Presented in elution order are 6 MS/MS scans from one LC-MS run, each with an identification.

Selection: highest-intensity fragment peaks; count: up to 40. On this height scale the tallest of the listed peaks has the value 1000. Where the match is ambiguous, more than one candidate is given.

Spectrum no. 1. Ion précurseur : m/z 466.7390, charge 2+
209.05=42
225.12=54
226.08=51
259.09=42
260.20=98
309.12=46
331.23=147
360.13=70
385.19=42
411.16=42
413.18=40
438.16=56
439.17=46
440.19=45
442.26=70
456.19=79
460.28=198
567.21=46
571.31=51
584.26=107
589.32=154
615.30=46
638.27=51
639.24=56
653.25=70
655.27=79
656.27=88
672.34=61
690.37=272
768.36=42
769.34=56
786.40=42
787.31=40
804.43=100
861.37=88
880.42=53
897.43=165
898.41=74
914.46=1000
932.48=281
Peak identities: 260.20: y2 +LK; 331.23: y3 +A; 460.28: y4 +E; 589.32: y5 +E; 690.37: y6 +T; 442.26: y4-H2O; 571.31: y5-H2O; 786.40: y7-H2O; 226.08: b2-NH3; 655.27: b6-H2O; 768.36: b7-H2O; 769.34: b7-NH3; 932.48: precursor
Top hit: QNTEEALK
Posterior probability: 0.99
Alternative assignments: none in contention
Precursor error: +2.5 ppm
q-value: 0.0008

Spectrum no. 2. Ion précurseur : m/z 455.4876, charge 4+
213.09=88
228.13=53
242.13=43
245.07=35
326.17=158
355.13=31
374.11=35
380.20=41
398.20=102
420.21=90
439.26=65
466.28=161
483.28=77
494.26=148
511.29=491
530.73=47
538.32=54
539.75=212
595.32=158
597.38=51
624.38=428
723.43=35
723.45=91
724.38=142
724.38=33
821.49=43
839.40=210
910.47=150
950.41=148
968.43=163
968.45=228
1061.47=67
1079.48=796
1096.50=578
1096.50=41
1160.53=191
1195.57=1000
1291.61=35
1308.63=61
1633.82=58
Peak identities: 466.28: y3 +YKR; 595.32: y4 +E; 724.38: y5 +E; 839.40: y6 +D; 420.21: y6++; 968.43: y7 +E; 1096.50: y8 +Q; 1195.57: y9 +V; 1308.63: y10 +I; 1633.82: y13 +PDI; 398.20: b4; 511.29: b5 +I; 624.38: b6 +I; 723.45: b7 +V; 1079.48: y8-NH3; 539.75: y8-H2O++; 1291.61: y10-NH3; 380.20: b4-H2O; 494.26: b5-NH3; 228.13: internal VQ; 326.17: internal PDI; 439.26: internal PDII
Top hit: GKPDIIVQEDEEYKR
Posterior probability: 0.99
Alternative assignments: none in contention
Precursor error: +2.9 ppm
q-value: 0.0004

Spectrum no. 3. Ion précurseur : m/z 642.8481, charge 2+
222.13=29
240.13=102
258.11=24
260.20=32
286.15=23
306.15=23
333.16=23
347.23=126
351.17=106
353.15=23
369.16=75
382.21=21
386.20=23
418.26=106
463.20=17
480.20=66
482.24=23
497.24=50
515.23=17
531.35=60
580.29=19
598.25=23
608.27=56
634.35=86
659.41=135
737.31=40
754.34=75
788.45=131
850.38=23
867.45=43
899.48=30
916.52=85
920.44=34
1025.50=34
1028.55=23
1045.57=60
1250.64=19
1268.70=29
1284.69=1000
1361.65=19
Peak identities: 347.23: y3 +SLK; 418.26: y4 +A; 531.35: y5 +I; 659.41: y6 +Q; 788.45: y7 +E; 916.52: y8 +Q; 1045.57: y9 +E; 240.13: b2 +[Gln->pyro-Glu]-QK; 497.24: b4 +EQ; 754.34: b6 +EQ; 1025.50: b9 +IAS; 899.48: y8-NH3; 222.13: b2-H2O; 351.17: b3-H2O; 480.20: b4-NH3; 608.27: b5-H2O; 737.31: b6-NH3; 369.16: b6-NH3++; 850.38: b7-NH3; 920.44: b8-H2O
Top hit: [Gln->pyro-Glu]-QKEQEQIASLK
Posterior probability: 0.99
Alternative assignments: none in contention
Precursor error: +7.4 ppm
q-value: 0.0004
From protein: ATPase inhibitor, mitochondrial (atp5if1.L, Q6DJL4)
Residues: 65-75
Taxon: Xenopus laevis

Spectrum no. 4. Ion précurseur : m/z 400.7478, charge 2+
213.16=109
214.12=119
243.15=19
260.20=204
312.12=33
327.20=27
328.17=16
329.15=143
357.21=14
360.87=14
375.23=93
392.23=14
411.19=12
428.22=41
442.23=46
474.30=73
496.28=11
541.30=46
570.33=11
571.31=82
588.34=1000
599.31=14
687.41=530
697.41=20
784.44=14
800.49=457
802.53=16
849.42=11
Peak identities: 260.20: y2 +LK; 375.23: y3 +D; 474.30: y4 +V; 588.34: y5 +N; 687.41: y6 +V; 213.16: b2 +IV; 327.20: b3 +N; 541.30: b5 +VD; 357.21: y3-H2O; 570.33: y5-H2O; 571.31: y5-NH3; 392.23: precursor-NH3++; 800.49: precursor; 214.12: internal VN; 329.15: internal NVD; 442.23: internal NVDL
Top hit: IVNVDLK
Posterior probability: 0.99
Alternative assignments: none in contention
Precursor error: +0.9 ppm
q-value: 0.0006

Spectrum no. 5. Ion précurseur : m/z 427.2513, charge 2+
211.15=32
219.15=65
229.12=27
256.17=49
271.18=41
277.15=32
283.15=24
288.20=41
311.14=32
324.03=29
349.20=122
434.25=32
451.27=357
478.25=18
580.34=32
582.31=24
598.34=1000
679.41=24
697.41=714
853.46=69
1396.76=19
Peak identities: 288.20: y2 +LR; 451.27: y3 +Y; 598.34: y4 +F; 697.41: y5 +V; 349.20: y5++; 256.17: b3 +GVV; 271.18: y2-NH3; 434.25: y3-NH3; 283.15: internal FY-CO; 311.14: internal FY
Top hit: GVVFYLR
Posterior probability: 0.98
Alternative assignments: none in contention
Precursor error: +2.7 ppm
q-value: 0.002
From protein: Apoptosis-inducing factor 1, mitochondrial (aifm1.L, A0A1L8F6P6)
Residues: 587-593
Taxon: Xenopus laevis

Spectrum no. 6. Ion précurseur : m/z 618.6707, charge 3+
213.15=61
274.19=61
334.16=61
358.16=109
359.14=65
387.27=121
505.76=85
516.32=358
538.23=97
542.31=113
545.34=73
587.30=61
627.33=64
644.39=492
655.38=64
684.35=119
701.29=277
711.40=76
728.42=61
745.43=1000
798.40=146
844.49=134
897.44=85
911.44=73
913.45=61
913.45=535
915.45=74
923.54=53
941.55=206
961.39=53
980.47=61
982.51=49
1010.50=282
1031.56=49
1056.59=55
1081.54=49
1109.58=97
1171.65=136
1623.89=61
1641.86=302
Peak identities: 274.19: y2 +VR; 387.27: y3 +I; 516.32: y4 +E; 644.39: y5 +Q; 745.43: y6 +T; 844.49: y7 +V; 941.55: y8 +P; 1056.59: y9 +D; 1641.86: y14; 798.40: b7; 913.45: b8 +D; 1010.50: b9 +P; 505.76: b9++; 1109.58: b10 +V; 923.54: y8-H2O; 982.51: a9
Top hit: IVYGHIDDPVTQEIVR
Posterior probability: 0.90
Alternative assignments: none in contention
Precursor error: +11.8 ppm
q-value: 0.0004
From protein: Aconitate hydratase, mitochondrial (aco2.S, Q6DKB9)
Residues: 71-86
Taxon: Xenopus laevis

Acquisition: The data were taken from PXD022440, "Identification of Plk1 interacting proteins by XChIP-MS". This sample is of Xenopus laevis origin. Experimental condition: material: chromatin immunoprecipitate from sperm nuclei replicated in egg extract; extract: formaldehyde cross-linked chromatin immunoprecipitation, in-gel tryptic digest. Enzyme used for proteolysis: trypsin. The instrument was TripleTOF 4600.